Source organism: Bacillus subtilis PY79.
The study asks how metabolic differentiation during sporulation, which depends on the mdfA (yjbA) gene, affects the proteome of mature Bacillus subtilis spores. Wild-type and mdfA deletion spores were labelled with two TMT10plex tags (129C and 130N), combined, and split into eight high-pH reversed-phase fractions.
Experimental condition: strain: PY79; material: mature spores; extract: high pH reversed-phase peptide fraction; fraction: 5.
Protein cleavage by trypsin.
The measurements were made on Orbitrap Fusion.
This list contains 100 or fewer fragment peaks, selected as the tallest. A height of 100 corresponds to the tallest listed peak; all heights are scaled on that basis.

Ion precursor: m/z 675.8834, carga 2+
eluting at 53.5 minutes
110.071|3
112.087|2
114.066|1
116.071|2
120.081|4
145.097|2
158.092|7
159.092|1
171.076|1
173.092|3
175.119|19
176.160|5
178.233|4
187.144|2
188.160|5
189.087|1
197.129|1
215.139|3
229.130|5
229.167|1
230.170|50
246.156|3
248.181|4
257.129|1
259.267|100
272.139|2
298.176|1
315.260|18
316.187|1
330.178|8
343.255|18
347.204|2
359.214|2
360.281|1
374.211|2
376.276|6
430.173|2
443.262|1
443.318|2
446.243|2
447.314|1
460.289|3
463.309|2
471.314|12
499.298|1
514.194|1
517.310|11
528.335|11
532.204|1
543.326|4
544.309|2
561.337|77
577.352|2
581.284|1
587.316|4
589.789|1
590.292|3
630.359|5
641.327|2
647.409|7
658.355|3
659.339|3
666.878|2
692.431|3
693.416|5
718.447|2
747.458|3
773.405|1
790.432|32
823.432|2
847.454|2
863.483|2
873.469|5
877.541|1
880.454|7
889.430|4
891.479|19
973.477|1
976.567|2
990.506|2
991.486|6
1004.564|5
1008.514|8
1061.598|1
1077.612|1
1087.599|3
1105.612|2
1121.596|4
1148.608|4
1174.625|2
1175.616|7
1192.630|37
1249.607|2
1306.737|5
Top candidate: (tmt)-IQGFN(deam)TLTAR
Confidence: 99%
Runners-up: -
Precursor mass error: +1.2 ppm
Protein match: Inner spore coat protein H (cotH, Q45535)
Location: 272-281
Species: Bacillus subtilis
Measured neutral mass: 1349.752 Da
Peak annotations:
175.12: y1
246.16: y2
347.20: y3
460.29: y4
561.34: y5
823.43: y7
880.45: y8
1008.51: y9
343.26: b1
471.31: b2
528.34: b3
790.43: b5
891.48: b6
1004.56: b7
1105.61: b8
158.09: y1-NH3
229.13: y2-NH3
330.18: y3-NH3
443.26: y4-NH3
543.33: y5-H2O
544.31: y5-NH3
658.36: y6-H2O
659.34: y6-NH3
990.51: y9-H2O
991.49: y9-NH3
773.41: b5-NH3
873.47: b6-H2O
1087.60: b8-H2O
315.26: a1
443.32: a2
863.48: a6
976.57: a7
1077.61: a8
666.88: prec-H2O(2+)
145.10: int TA-CO
173.09: int TA
187.14: int TL-CO
197.13: int TL-H2O
215.14: int TL
298.18: int TLT-H2O
316.19: int TLT
112.09: R-NH3 immonium
120.08: F immonium
230.17: intact tag